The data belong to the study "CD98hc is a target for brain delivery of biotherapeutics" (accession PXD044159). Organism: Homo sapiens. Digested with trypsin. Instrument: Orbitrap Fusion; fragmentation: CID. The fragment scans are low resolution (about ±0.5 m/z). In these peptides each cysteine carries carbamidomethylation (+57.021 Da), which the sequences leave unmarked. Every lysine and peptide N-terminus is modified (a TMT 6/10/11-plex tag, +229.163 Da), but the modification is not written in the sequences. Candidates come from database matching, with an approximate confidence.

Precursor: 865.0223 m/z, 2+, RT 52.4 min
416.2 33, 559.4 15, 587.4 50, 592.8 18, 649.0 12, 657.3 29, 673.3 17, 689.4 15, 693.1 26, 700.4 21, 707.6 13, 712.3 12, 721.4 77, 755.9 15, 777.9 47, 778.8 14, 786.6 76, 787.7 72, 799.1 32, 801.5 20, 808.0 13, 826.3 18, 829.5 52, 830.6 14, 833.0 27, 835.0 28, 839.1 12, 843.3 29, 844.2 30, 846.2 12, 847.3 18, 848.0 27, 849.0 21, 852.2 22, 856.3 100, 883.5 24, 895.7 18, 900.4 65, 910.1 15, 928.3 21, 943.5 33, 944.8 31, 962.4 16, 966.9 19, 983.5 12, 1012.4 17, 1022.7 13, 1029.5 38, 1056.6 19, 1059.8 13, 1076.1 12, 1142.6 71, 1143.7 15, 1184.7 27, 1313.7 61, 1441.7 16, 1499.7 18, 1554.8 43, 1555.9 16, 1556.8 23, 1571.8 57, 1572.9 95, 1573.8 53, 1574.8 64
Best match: KIENLQEQLR
ID confidence: very strong, 99%
PTMs: only the fixed ones; Monoisotopic mass: 1728.0300 Da; Mass error: +0.0 ppm; Backbone bonds with an ion: 9 of 9; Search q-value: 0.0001; Order not fixed by the main ion series: none
Annotated peaks:
- y3, 416.2
- a1, 559.4
- b1, 587.4
- b6++, 592.8
- y5, 673.3
- b2, 700.4
- b8++, 721.4
- b9++, 777.9
- y6, 786.6
- a3, 801.5
- b3, 829.5
- b3 13C, 830.6
- parent-H2O++, 856.3
- y7, 900.4
- b4, 943.5
- y8, 1029.5
- b5, 1056.6
- y9, 1142.6
- y9 13C, 1143.7
- b6, 1184.7
- b7, 1313.7
- b8, 1441.7
- b9, 1554.8
- b9 13C, 1555.9